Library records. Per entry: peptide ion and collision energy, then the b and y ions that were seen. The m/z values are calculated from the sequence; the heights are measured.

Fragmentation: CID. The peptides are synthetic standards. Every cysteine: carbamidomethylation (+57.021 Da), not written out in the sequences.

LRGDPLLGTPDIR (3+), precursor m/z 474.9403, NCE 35
175.119 7 y1
250.645 9 y4++
270.192 5 b2
288.203 79 y2
301.169 7 y5++
327.214 28 b3
329.680 7 y6++
383.235 100 b7++
386.222 14 y7++
403.230 5 y3
411.745 23 b8++
442.241 12 b4
442.764 12 y8++
462.269 88 b9++
500.283 44 y4
510.795 5 b10++
539.294 16 b5
568.309 12 b11++
601.330 12 y5
652.378 58 b6
655.365 5 y12++
658.352 40 y6
765.462 14 b7
771.436 5 y7

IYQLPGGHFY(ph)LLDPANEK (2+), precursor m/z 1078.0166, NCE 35
390.198 3 y3
405.213 10 b3
518.297 3 b4
558.288 72 y5
615.350 2 b5
673.315 7 y6
729.393 2 b7
741.863 2 b12++
770.845 2 y13++
786.399 3 y7
799.376 1 b13++
819.372 35 y14++
866.452 7 b8
875.914 14 y15++
883.421 2 b15++
899.483 5 y8
939.943 4 y16++
1004.964 11 b17++
1013.520 12 b9
1021.475 5 y17++
1142.513 4 y9
1256.550 5 b10
1289.581 6 y10
1369.634 5 b11
1426.640 2 y11
1482.718 15 b12
1483.662 8 y12
1540.683 5 y13
1597.745 100 b13
1637.736 25 y14
1694.798 2 b14
1750.820 1 y15
1765.835 3 b15
1879.878 1 b16

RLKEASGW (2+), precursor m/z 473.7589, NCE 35
205.097 80 y1
262.119 68 y2
264.169 2 b4++
270.192 20 b2
299.687 8 b5++
339.166 5 y6++
343.203 10 b6++
349.151 30 y3
371.714 23 b7++
395.708 2 y7++
398.287 72 b3
420.188 13 y4
527.330 37 b4
549.230 5 y5
598.367 73 b5
677.325 10 y6
685.399 55 b6
742.421 100 b7
790.409 8 y7

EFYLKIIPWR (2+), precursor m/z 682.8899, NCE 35
277.118 16 b2
341.184 2 b5++
342.713 3 y5++
361.198 3 y2
397.726 1 b6++
406.761 12 y6++
440.182 41 b3
454.268 1 b7++
458.251 100 y3
463.303 9 y7++
502.794 5 b8++
544.834 47 y8++
553.266 22 b4
571.335 93 y4
595.834 4 b9++
618.369 65 y9++
794.445 35 b6
812.514 70 y6
907.529 41 b7
925.598 28 y7
1004.582 2 b8
1088.661 7 y8
1190.661 8 b9

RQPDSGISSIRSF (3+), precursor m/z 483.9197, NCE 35
166.086 7 y1
253.118 9 y2
305.171 7 y5++
321.154 5 b6++
348.687 67 y6++
377.696 74 b7++
405.229 2 y7++
409.219 23 y3
421.212 51 b8++
433.740 5 y8++
464.728 37 b9++
497.247 2 b4
521.270 14 b10++
522.303 47 y4
584.279 5 b5
599.320 42 b11++
609.336 40 y5
641.300 35 b6
642.836 100 b12++
696.367 70 y6
754.384 37 b7
841.416 2 b8